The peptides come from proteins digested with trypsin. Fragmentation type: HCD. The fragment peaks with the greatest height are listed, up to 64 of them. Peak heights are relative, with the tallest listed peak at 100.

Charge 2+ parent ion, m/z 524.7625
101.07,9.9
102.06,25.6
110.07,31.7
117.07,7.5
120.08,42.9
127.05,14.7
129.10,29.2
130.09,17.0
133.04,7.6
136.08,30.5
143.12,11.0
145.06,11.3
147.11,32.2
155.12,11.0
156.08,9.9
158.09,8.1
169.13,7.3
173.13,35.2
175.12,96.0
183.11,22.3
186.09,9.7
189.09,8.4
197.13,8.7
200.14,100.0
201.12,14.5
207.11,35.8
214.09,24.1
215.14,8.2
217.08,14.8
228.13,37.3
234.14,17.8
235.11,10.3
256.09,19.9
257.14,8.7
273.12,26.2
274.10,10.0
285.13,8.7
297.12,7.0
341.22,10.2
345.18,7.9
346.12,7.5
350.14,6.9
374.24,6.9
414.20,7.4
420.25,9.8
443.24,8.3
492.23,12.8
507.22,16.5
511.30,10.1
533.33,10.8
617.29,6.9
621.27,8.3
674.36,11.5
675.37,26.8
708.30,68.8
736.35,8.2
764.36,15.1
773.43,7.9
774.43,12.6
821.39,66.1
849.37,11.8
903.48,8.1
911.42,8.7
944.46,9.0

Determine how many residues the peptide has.
9 residues.

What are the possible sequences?
NLISEEESK
Probability correct: 99%

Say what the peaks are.
m/z 200.14: a(2)
m/z 708.30: y(6)
m/z 821.39: y(7)
m/z 228.13: b(2)
m/z 147.11: y(1)
m/z 129.10: y(1)-H2O
m/z 102.06: immonium E
m/z 234.14: y(2)
m/z 130.09: y(1)-NH3
m/z 492.23: y(4)
m/z 341.22: b(3)
m/z 621.27: y(5)
m/z 345.18: y(3)-H2O
m/z 346.12: internal SEE

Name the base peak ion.
Peak m/z 200.14 -> a(2): the first 2 residues (NL), charge 1+, minus CO.

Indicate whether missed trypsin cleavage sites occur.
No missed cleavages.